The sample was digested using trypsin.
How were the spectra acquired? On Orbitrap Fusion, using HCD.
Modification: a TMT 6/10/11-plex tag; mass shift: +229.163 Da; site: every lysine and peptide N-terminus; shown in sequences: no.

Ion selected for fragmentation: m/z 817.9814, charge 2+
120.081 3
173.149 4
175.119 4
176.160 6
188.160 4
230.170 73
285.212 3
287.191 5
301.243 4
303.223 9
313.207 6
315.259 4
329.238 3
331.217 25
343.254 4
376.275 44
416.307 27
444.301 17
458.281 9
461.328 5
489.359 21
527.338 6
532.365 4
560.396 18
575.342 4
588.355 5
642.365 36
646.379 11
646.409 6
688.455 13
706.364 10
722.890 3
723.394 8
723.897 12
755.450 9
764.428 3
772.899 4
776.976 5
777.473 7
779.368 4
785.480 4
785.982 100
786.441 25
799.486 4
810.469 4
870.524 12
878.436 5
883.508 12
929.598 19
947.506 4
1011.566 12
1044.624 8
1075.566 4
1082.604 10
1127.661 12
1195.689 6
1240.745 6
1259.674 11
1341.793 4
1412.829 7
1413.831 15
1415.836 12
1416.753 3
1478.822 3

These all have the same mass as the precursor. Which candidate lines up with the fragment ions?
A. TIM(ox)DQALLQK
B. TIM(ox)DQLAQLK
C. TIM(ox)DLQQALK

The answer is TIM(ox)DLQQALK, option C. Tally of matched b and y ions: 7 for A, 10 for B and 12 for C.

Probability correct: 99%
Interpreted peaks: precursor-CH4SO²⁺ = 785.982 | whole tag = 230.170 | y1 = 376.275 | b4-CH4SO = 642.365 | a2 = 416.307 | b1 = 331.217 | y2 = 489.359 | y6 = 929.598 | y3 = 560.396 | b2 = 444.301 | y4 = 688.455 | b6-CH4SO = 883.508 | y8-CH4SO = 1127.661 | b7-CH4SO = 1011.566 | b9 = 1259.674 | b8-CH4SO = 1082.604 | b4 = 706.364 | a1 = 303.223 | b5-CH4SO = 755.450 | y7 = 1044.624 | b9-CH4SO = 1195.689 | b3-CH4SO = 527.338 | y9-CH4SO = 1240.745 | y5-NH3 = 799.486 | b6 = 947.506 | b7 = 1075.566